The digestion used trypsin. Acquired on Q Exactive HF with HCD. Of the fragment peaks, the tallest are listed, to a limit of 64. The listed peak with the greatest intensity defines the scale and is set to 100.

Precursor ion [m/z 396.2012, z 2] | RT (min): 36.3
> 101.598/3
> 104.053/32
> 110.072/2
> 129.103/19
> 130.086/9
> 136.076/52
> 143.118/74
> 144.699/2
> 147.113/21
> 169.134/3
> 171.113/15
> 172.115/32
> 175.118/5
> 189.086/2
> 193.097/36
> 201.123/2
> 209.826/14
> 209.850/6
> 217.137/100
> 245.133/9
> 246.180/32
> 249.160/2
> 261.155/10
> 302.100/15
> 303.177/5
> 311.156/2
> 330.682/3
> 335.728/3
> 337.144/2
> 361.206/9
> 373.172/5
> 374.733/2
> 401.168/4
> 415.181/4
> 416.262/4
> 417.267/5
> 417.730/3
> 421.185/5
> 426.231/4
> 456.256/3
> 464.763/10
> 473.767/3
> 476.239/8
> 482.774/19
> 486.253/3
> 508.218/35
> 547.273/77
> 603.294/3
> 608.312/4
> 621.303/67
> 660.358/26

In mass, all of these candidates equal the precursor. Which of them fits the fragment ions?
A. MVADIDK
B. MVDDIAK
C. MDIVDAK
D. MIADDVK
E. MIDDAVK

Final answer: D, MIADDVK. For the b and y ions, the match counts are 3 for A, 3 for B, 3 for C, 8 for D and 6 for E.

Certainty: confident
Peak annotations: imm(M) (104.053), y1-H2O (129.103), y1-NH3 (130.086), y1 (147.113), a2 (217.137), b2 (245.133), y2 (246.180), int(ADD) (302.100), y6^2 (330.682), y3 (361.206), int(ADDV) (401.168), int(IADD) (415.181), y4 (476.239), y5 (547.273), y6 (660.358)